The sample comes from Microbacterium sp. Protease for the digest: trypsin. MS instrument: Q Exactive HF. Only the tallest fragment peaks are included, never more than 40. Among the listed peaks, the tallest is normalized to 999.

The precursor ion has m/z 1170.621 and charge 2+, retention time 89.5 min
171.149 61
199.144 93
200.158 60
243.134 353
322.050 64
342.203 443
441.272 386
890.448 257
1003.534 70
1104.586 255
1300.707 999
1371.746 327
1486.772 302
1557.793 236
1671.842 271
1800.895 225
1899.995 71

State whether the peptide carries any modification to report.
Yes. To report: carbamidomethylation on C16.

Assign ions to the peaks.
1300.707 y11, 342.203 b3, 441.272 b4, 243.134 b2, 1371.746 y12, 1486.772 y13, 1671.842 y15, 890.448 y7, 1104.586 y9, 1800.895 y16, 199.144 VV internal, 1003.534 y8, 171.149 VV-CO internal

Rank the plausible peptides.
LEVVVENADAPVTISC(cam)QLLNR
Conf.: almost certain

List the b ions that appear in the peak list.
b2, b3 and b4.